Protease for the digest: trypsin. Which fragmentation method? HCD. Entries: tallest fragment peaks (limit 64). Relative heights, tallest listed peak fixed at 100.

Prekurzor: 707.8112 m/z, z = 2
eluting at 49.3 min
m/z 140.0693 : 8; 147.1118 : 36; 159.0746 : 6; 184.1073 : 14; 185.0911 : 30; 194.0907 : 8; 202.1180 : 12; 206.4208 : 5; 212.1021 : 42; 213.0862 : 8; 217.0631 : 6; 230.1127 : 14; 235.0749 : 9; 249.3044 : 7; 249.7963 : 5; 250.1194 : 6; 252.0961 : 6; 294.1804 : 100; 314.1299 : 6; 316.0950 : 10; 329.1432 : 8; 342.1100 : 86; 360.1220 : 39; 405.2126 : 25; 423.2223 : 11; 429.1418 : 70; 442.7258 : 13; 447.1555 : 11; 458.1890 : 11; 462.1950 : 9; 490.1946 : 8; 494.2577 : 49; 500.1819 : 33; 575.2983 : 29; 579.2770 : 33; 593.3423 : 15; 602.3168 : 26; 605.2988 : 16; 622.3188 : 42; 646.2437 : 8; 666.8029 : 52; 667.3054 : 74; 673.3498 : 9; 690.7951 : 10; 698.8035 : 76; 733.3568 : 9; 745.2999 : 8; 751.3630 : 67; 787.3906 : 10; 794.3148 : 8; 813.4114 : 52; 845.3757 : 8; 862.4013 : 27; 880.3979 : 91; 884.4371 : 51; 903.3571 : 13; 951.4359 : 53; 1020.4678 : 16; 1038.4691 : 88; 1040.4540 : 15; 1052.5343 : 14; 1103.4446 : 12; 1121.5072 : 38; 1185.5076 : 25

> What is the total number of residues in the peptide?
12 amino acid residues.

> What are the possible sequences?
1. QTM[Oxidation]SAEEQAEFK: very high

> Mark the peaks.
- y(1), 147.1118
- y(2), 294.1804
- y(3), 423.2223
- y(4), 494.2577
- y(5), 622.3188
- y(6), 751.3630
- y(7), 880.3979
- y(8), 951.4359
- y(9), 1038.4691
- y(10), 1185.5076
- b(2), 230.1127
- y(3)-H2O, 405.2126
- y(5)-NH3, 605.2988
- y(6)-H2O, 733.3568
- y(7)-H2O, 862.4013
- y(9)-H2O, 1020.4678
- y(10)-CH4SO, 1121.5072
- b(2)-H2O, 212.1021
- b(2)-NH3, 213.0862
- b(3)-NH3, 360.1220
- b(4)-NH3, 447.1555
- b(6)-H2O, 646.2437
- b(8)-H2O, 903.3571
- b(10)-H2O, 1103.4446
- a(2), 202.1180
- p-H2O++, 698.8035
- SA internal, 159.0746
- M[Oxidation]S-H2O internal, 217.0631
- M[Oxidation]S internal, 235.0749
- EQA internal, 329.1432
- AEEQ internal, 458.1890

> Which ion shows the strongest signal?
m/z 294.1804 is identified as y(2), representing the last 2 residues (FK), charge 1+.